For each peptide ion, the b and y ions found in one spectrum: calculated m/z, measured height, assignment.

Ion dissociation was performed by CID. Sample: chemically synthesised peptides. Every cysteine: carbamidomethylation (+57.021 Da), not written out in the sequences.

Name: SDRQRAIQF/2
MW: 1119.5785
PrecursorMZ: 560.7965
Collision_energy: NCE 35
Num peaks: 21
166.0863 8 y1
203.0663 5 b2
244.1166 1 b4 2+
294.1448 21 y2
322.1672 56 b5 2+
357.6857 38 b6 2+
359.1674 34 b3
407.2289 5 y3
414.2278 79 b7 2+
459.7670 999 y7 2+
478.2570 142 b8 2+
478.2660 142 y4
487.2259 722 b4
517.2805 11 y8 2+
634.3671 19 y5
643.3270 14 b5
714.3641 4 b6
762.4257 58 y6
827.4482 7 b7
918.5268 1 y7
955.5068 1 b8

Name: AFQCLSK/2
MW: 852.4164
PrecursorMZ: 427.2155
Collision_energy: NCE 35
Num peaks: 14
147.1128 24 y1
219.1128 281 b2
234.1448 100 y2
254.1334 1 y4 2+
318.1627 107 y5 2+
347.1714 86 b3
347.2289 86 y3
391.6969 152 y6 2+
507.2020 252 b4
507.2596 252 y4
620.2861 77 b5
635.3181 999 y5
707.3181 59 b6
782.3865 16 y6

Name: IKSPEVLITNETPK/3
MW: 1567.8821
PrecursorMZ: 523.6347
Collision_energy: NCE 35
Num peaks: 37
147.1128 1 y1
165.1128 1 b3 2+
173.1103 1 y3 2+
242.1863 55 b2
244.1656 111 y2
278.1605 6 b5 2+
294.6530 12 y5 2+
327.6947 69 b6 2+
329.2183 30 b3
345.1768 262 y6 2+
345.2133 262 y3
384.2367 516 b7 2+
401.7189 344 y7 2+
440.7787 824 b8 2+
458.2609 161 y8 2+
474.2558 104 y4
491.3026 263 b9 2+
507.7951 37 y9 2+
548.3240 80 b10 2+
555.3137 43 b5
572.3164 9 y10 2+
588.2988 385 y5
612.8453 166 b11 2+
620.8428 23 y11 2+
654.3821 340 b6
663.3692 213 b12 2+
664.3588 137 y12 2+
689.3464 999 y6
711.8956 12 b13 2+
728.4063 12 y13 2+
767.4662 476 b7
802.4305 396 y7
880.5502 89 b8
915.5146 35 y8
981.5979 5 b9
1014.5830 2 y9
1240.6783 1 y11

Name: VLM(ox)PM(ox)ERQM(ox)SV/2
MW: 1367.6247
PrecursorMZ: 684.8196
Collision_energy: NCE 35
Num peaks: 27
205.1183 4 y2
213.1598 17 b2
352.1537 19 y3
360.1952 235 b3
383.1816 3 y6 2+
445.2172 9 b7 2+
456.6993 9 y7 2+
457.2479 9 b4
480.2122 17 y4
505.2257 100 y8 2+
509.2464 8 b8 2+
578.7434 679 y9 2+
582.7642 212 b9 2+
604.2833 13 b5
626.2802 157 b10 2+
635.2855 72 y10 2+
636.3134 53 y5
733.3259 24 b6
765.3560 24 y6
889.4270 30 b7
912.3914 12 y7
1009.4442 999 y8
1017.4856 41 b8
1156.4795 48 y9
1164.5210 4 b9
1251.5530 1 b10
1269.5636 1 y10

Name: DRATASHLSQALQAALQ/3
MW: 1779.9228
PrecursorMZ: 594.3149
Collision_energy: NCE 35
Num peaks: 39
172.0899 1 b3 2+
258.1323 2 b5 2+
260.1605 21 y2
272.1353 2 b2
331.1976 7 y3
343.1725 2 b3
370.1777 3 b7 2+
402.2347 10 y4
426.7198 6 b8 2+
444.2201 4 b4
470.2358 8 b9 2+
515.2573 9 b5
530.2933 22 y5
534.2651 22 b10 2+
569.7836 39 b11 2+
590.3276 1 y11 2+
602.2892 5 b6
633.8437 6 y12 2+
643.3774 14 y6
669.3622 17 y13 2+
690.3549 168 b13 2+
714.4145 9 y7
719.8860 14 y14 2+
725.8735 243 b14 2+
739.3482 9 b7
755.4046 12 y15 2+
761.3920 999 b15 2+
817.9341 601 b16 2+
833.4552 11 y16 2+
842.4730 4 y8
852.4323 4 b8
929.5051 2 y9
939.4643 1 b9
1042.5891 6 y10
1067.5228 1 b10
1138.5599 1 b11
1179.6481 1 y11
1251.6440 1 b12
1450.7397 1 b14

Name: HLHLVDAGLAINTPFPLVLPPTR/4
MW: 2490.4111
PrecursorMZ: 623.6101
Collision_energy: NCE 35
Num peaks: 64
194.6082 1 b3 2+
235.6397 95 y4 2+
251.1503 5 b2
262.8134 1 b7 3+
276.1666 1 y2
292.1818 49 y5 2+
300.6844 9 b5 2+
341.7159 13 y6 2+
343.1943 4 b10 3+
358.1979 8 b6 2+
373.2194 33 y3
388.2092 1 b3
393.7165 9 b7 2+
398.2580 4 y7 2+
422.2272 30 b8 2+
446.7844 410 y8 2+
452.5858 84 b13 3+
470.2722 999 y4
478.7693 219 b9 2+
484.9368 24 b14 3+
501.2932 6 b4
514.2878 406 b10 2+
520.3186 21 y9 2+
533.9596 77 b15 3+
566.3105 93 b16 3+
568.8450 173 y10 2+
570.8298 269 b11 2+
583.3562 268 y5
600.3616 13 b5
627.8513 32 b12 2+
676.3903 121 y12 2+
678.3751 339 b13 2+
682.4246 129 y6
707.0736 4 b20 3+
715.3886 7 b6
726.9016 15 b14 2+
732.9323 87 y13 2+
739.4245 5 b21 3+
747.7633 4 y21 3+
768.4509 67 y14 2+
773.1071 1 b22 3+
785.4580 1 y22 3+
786.4257 18 b7
795.5087 16 y7
800.4357 526 b15 2+
824.9929 7 y15 2+
843.4471 12 b8
848.9621 4 b16 2+
892.5615 107 y8
905.5042 189 b17 2+
946.5356 318 y18 2+
955.0383 416 b18 2+
956.5312 168 b9
996.0698 11 y19 2+
1027.5684 37 b10
1039.6299 12 y9
1108.6332 1 b21 2+
1136.6826 34 y10
1140.6523 8 b11
1237.7303 2 y11
1254.6953 1 b12
1351.7732 1 y12
1452.7958 1 b14
1464.8573 1 y13

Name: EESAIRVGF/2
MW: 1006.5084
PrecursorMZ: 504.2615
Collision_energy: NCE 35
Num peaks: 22
166.0863 132 y1
223.1077 148 y2
239.6423 4 y4 2+
259.0925 40 b2
296.1843 1 y5 2+
322.1761 131 y3
331.7029 4 y6 2+
346.1245 59 b3
375.2189 73 y7 2+
393.2112 16 b7 2+
417.1616 27 b4
421.7220 92 b8 2+
439.7402 21 y8 2+
478.2773 999 y4
530.2457 28 b5
591.3613 287 y5
662.3984 65 y6
686.3468 29 b6
749.4304 155 y7
785.4152 22 b7
842.4366 75 b8
878.4730 6 y8

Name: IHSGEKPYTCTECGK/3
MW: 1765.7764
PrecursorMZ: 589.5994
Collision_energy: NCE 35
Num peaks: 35
204.1343 2 y2
251.1503 152 b2
297.6312 1 y5 2+
338.1823 18 b3
364.1649 20 y3
375.2007 1 b7 2+
377.6465 5 y6 2+
395.2037 1 b4
428.1704 4 y7 2+
456.7323 8 b8 2+
493.2075 6 y4
507.2562 5 b9 2+
524.2463 6 b5
558.2285 32 y9 2+
594.2552 4 y5
622.2759 24 y10 2+
637.7953 3 b11 2+
652.3413 8 b6
686.7972 6 y11 2+
702.3167 13 b12 2+
715.3079 129 y12 2+
754.2858 21 y6
758.8240 999 y13 2+
782.3320 4 b13 2+
810.8427 18 b14 2+
827.3534 8 y14 2+
855.3335 20 y7
912.4574 1 b8
1013.5051 2 b9
1018.3969 6 y8
1115.4496 44 y9
1173.5358 1 b10
1243.5446 1 y10
1274.5834 1 b11
1403.6260 1 b12

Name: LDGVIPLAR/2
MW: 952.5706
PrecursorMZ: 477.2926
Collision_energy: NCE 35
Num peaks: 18
175.1190 15 y1
229.1183 130 b2
246.1561 9 y2
285.1921 12 y5 2+
286.1397 38 b3
359.2401 8 y3
363.2371 35 y7 2+
385.2082 438 b4
420.7505 18 y8 2+
456.2929 935 y4
498.2922 378 b5
569.3770 999 y5
595.3450 6 b6
668.4454 29 y6
708.4291 8 b7
725.4669 342 y7
779.4662 18 b8
840.4938 39 y8